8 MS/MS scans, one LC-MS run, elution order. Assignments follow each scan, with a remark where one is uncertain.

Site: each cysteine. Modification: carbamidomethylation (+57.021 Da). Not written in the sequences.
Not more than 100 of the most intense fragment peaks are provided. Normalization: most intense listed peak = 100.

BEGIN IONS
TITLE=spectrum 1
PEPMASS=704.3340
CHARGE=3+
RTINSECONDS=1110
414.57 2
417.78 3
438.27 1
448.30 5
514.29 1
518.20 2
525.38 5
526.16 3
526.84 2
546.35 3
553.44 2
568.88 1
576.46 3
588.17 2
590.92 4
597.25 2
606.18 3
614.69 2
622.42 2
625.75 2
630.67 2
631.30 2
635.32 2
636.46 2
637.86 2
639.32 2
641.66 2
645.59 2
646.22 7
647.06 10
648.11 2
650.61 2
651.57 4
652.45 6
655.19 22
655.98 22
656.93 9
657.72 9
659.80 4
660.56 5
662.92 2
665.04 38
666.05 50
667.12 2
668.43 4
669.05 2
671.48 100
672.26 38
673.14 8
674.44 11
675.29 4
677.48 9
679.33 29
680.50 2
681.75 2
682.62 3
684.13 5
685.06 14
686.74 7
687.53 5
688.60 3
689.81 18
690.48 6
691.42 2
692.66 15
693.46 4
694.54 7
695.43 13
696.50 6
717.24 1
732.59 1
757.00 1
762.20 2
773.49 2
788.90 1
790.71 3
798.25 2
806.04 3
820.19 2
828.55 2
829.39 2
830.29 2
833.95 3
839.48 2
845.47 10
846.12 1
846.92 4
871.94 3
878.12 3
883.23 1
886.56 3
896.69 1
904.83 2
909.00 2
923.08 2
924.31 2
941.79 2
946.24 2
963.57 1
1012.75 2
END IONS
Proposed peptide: no peptide assigned

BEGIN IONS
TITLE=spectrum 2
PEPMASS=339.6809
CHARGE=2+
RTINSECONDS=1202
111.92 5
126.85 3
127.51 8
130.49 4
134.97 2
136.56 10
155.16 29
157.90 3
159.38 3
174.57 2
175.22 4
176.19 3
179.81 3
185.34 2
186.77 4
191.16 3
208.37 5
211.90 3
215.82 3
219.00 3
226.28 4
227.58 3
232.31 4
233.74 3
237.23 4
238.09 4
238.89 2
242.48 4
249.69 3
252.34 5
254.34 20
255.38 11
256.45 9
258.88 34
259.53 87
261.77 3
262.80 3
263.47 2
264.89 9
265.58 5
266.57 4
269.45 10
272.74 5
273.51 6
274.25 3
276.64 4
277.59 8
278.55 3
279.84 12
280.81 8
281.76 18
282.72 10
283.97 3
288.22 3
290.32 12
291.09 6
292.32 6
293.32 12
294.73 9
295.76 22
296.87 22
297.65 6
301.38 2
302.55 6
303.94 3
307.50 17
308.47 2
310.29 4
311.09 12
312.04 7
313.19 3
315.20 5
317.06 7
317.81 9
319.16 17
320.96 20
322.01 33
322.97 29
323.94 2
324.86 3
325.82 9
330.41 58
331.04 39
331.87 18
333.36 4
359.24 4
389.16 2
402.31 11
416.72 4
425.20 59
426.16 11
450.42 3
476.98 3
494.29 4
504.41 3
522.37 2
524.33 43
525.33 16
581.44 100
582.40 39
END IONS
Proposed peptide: not identified

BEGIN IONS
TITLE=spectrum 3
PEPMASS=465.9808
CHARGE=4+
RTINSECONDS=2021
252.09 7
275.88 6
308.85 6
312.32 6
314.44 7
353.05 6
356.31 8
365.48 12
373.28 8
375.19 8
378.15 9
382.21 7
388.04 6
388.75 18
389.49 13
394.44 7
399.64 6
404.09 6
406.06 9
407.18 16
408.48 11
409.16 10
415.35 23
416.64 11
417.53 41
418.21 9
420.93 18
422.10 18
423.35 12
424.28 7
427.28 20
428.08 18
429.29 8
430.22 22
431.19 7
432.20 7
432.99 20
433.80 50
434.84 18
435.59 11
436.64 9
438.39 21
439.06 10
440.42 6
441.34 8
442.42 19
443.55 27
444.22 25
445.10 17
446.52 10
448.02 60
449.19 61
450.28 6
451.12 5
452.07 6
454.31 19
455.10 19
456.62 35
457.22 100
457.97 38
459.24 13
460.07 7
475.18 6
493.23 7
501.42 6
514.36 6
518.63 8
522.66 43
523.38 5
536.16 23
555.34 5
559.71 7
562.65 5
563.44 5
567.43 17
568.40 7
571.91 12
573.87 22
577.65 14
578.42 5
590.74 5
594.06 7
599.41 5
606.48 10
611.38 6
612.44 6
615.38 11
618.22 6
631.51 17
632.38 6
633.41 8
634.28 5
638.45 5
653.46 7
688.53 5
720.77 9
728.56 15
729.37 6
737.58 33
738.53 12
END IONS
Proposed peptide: unidentified

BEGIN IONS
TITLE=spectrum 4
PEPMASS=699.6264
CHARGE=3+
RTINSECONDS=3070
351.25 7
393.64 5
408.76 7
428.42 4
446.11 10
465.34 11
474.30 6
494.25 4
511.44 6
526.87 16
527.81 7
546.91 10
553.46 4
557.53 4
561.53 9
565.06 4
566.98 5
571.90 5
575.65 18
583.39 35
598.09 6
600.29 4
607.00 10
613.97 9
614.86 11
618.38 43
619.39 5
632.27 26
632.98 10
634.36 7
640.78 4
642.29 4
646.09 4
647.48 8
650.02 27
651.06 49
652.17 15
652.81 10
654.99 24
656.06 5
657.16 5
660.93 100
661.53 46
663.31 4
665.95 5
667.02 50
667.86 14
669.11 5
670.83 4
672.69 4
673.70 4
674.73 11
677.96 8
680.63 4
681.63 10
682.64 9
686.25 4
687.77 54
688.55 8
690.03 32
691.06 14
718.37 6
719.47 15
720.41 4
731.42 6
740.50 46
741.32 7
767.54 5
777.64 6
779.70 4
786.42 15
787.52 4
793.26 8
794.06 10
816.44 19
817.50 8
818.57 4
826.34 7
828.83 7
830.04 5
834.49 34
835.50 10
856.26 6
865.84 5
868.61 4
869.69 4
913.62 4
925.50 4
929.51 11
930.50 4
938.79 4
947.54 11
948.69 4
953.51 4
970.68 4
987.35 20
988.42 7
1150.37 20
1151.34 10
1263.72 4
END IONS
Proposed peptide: RGS[+79.9663]GSSEDMYLDTPTSASR
Posterior probability: 0.35
Other possibilities: RGSGS[+79.9663]SEDMYLDTPTSASR (prob. 0.35); RGSGSS[+79.9663]EDMYLDTPTSASR (prob. 0.30)
Peaks accounted for, assuming the first: 618.38 (y_6); 719.47 (y_7); 834.49 (y_8); 947.54 (y_9); 474.30 (y_9++); 856.26 (b_8); 987.35 (b_9); 494.25 (b_9++); 1150.37 (b_10); 575.65 (b_10++); 632.27 (b_11++); 690.03 (b_12++); 740.50 (b_13++); 816.44 (y_8-H2O); 929.51 (y_9-H2O); 465.34 (y_9-H2O++); 546.91 (y_10-H2O++); 526.87 (b_10-H3PO4++); 583.39 (b_11-H3PO4++); 640.78 (b_12-H3PO4++); 667.02 (p-H3PO4+++); 619.39 (y_6 isotope); 720.41 (y_7 isotope); 835.50 (y_8 isotope); 948.69 (y_9 isotope); 988.42 (b_9 isotope); 1151.34 (b_10 isotope)

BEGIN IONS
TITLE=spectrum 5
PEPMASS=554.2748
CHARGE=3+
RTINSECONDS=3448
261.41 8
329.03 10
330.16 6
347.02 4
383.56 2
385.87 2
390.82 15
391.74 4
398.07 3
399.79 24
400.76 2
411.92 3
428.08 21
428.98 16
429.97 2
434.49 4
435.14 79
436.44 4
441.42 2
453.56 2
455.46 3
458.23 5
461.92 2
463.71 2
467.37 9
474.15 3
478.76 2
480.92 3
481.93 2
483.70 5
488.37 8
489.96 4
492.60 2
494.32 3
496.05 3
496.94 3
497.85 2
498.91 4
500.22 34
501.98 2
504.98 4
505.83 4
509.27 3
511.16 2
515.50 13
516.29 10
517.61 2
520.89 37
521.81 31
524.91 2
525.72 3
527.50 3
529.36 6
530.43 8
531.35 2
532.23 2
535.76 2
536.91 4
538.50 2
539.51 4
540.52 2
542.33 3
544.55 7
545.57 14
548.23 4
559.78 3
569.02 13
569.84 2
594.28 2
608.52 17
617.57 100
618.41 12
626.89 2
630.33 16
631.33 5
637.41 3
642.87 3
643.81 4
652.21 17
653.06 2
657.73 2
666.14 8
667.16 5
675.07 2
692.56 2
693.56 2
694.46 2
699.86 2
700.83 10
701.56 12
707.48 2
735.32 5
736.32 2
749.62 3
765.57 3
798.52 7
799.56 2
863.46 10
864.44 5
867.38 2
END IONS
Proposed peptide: YPS[+79.9663]PPLKPATAEPGR
Posterior probability: 0.99
Chemical formula: C72H114N19O24P
Calculated monoisotopic mass: 1659.8022 Da
Peaks accounted for: 329.03 (y_3); 458.23 (y_4); 529.36 (y_5); 630.33 (y_6); 798.52 (y_8); 399.79 (y_8++); 569.02 (y_11++); 617.57 (y_12++); 700.83 (y_13++); 500.22 (y_14+++); 428.08 (b_3); 735.32 (b_6); 863.46 (b_7); 390.82 (y_8-H2O++); 608.52 (y_12-H2O++); 652.21 (y_13-H3PO4++); 435.14 (y_13-H3PO4+++); 637.41 (b_6-H3PO4); 467.37 (b_9-H3PO4++); 631.33 (y_6 isotope); 736.32 (b_6 isotope); 799.56 (y_8 isotope); 864.44 (b_7 isotope)

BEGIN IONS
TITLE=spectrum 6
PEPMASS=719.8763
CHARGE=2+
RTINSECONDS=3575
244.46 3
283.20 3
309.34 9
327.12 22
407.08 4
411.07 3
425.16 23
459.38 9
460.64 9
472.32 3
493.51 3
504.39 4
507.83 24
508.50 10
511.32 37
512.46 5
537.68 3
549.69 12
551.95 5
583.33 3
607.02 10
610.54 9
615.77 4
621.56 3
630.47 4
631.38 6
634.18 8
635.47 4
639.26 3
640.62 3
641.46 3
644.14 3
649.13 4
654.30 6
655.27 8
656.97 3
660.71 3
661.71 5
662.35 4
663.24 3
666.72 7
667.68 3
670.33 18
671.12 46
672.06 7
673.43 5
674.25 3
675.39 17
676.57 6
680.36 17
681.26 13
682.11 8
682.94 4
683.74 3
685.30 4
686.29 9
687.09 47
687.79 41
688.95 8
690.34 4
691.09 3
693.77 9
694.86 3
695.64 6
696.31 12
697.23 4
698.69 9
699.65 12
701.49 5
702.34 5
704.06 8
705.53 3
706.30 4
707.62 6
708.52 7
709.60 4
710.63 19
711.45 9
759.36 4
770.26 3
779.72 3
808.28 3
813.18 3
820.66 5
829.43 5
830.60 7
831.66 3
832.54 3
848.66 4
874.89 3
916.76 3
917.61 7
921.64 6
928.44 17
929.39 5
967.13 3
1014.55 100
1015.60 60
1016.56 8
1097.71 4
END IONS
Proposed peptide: KDT[+79.9663]PPPLVPPAAR
Posterior probability: 0.95
Chemical formula: C62H104N17O20P
Calculated monoisotopic mass: 1437.7381 Da
Peaks accounted for: 511.32 (y_5); 610.54 (y_6); 917.61 (y_9); 459.38 (y_9++); 1014.55 (y_10); 507.83 (y_10++); 425.16 (b_3); 829.43 (b_7); 928.44 (b_8); 1097.71 (y_11-H3PO4); 607.02 (y_12-H3PO4++); 327.12 (b_3-H3PO4); 407.08 (b_3-H2O); 830.60 (b_8-H3PO4); 671.12 (p-H3PO4++); 710.63 (p-H2O++); 512.46 (y_5 isotope); 831.66 (b_8-H3PO4 isotope); 929.39 (b_8 isotope); 1015.60 (y_10 isotope)

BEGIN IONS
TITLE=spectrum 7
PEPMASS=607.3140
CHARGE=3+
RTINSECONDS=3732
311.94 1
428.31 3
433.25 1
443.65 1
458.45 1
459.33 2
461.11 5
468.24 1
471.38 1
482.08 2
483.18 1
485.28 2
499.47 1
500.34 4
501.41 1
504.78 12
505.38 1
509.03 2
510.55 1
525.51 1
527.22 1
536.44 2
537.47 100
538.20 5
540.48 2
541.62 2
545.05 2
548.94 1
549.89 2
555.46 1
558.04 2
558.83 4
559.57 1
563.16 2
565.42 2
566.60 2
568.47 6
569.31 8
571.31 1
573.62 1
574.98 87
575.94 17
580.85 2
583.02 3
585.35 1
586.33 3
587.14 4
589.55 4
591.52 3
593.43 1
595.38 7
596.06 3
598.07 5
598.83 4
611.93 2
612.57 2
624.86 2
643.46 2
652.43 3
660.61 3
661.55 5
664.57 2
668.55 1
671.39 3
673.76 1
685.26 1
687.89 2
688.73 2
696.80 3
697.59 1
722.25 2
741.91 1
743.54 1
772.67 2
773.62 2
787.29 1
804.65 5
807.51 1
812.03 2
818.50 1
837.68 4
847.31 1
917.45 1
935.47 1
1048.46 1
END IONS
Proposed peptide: unknown

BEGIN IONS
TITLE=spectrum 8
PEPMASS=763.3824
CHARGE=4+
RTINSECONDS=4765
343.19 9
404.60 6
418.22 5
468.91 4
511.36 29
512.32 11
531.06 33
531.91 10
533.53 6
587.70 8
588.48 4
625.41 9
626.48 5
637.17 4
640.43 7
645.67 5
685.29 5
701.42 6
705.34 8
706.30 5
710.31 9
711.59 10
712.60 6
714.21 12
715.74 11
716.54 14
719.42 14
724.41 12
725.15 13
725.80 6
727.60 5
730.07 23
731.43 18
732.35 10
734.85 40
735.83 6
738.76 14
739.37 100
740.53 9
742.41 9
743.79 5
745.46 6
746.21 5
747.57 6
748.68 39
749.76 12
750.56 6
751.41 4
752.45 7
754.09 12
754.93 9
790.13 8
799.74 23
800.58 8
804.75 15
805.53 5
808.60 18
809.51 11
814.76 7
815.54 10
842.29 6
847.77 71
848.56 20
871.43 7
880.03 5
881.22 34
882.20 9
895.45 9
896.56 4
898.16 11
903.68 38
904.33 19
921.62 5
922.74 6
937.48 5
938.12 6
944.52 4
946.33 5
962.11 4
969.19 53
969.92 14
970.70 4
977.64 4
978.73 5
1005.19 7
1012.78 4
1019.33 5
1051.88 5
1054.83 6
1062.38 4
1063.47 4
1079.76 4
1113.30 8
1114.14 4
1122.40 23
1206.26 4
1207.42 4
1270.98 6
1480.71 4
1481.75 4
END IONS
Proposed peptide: RGPARPSLPGAPPDEVYLS[+79.9663]DSPAEPAPVK
Posterior probability: 0.55
Other possibilities: RGPARPSLPGAPPDEVYLSDS[+79.9663]PAEPAPVK (prob. 0.40)
Peaks accounted for, assuming the first: 343.19 (y_3); 511.36 (y_5); 640.43 (y_6); 711.59 (y_7); 808.60 (y_8); 895.45 (y_9); 531.06 (b_11++); 799.74 (b_16++); 881.22 (b_17++); 587.70 (b_17+++); 937.48 (b_18++); 625.41 (b_18+++); 719.42 (b_20+++); 1122.40 (b_21++); 748.68 (b_21+++); 1206.26 (b_23++); 804.75 (b_23+++); 847.77 (b_24+++); 903.68 (b_26+++); 969.19 (b_28+++); 705.34 (b_7-NH3); 1113.30 (b_21-H2O++); 739.37 (p-H3PO4++++); 512.32 (y_5 isotope); 712.60 (y_7 isotope); 809.51 (y_8 isotope); 896.56 (y_9 isotope)

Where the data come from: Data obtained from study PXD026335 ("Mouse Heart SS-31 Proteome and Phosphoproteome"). Sample species: Mus musculus. Digestion: trypsin. MS2 fragmentation method: CID. Expect fragment mass errors of up to 0.5 m/z.